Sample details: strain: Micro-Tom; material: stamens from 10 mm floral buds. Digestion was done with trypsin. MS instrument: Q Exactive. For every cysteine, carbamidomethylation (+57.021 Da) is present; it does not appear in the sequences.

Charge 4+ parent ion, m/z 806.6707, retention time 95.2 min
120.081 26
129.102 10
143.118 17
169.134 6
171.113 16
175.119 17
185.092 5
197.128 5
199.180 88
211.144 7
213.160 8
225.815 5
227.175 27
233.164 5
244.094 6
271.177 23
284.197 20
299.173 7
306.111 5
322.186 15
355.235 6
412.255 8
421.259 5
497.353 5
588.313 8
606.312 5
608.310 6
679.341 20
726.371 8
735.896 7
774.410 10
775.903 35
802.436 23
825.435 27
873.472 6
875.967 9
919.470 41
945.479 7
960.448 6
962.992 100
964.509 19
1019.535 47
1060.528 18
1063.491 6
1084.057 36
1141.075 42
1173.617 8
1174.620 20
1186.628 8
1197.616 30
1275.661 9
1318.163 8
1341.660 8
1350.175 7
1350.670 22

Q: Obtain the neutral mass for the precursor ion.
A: 3222.654 Da, calculated as (m/z − 1.00728) × 4.

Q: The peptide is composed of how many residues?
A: 29 residues in total.

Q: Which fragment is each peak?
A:
m/z 175.119: y1
m/z 421.259: y3
m/z 679.341: y5
m/z 588.313: y9²⁺
m/z 726.371: y11²⁺
m/z 775.903: y12²⁺
m/z 825.435: y13²⁺
m/z 875.967: y14²⁺
m/z 919.470: y15²⁺
m/z 962.992: y16²⁺
m/z 1084.057: y18²⁺
m/z 1141.075: y19²⁺
m/z 1197.616: y20²⁺
m/z 1350.175: y23²⁺
m/z 227.175: b2
m/z 284.197: b3
m/z 355.235: b4
m/z 412.255: b5
m/z 1186.628: b12
m/z 1341.660: y23-NH3²⁺
m/z 199.180: a2
m/z 143.118: internal IG-CO
m/z 171.113: internal IG
m/z 244.094: internal NE
m/z 299.173: internal IGAG
m/z 306.111: internal SAM(ox)
m/z 120.081: imm. F

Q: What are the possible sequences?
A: LIGAGISAM(ox)LNELSSTVVFERPKDEEFVR - very high, 99%

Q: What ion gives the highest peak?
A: The peak at m/z 962.992 comes from y16²⁺, that is, the last 16 residues (SSTVVFERPKDEEFVR), charge 2+.

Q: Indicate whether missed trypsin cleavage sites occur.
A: 1 left uncut: after K23.

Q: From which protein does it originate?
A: Serine decarboxylase (LOC101262912, A0A3Q7G675), residues 391 to 419.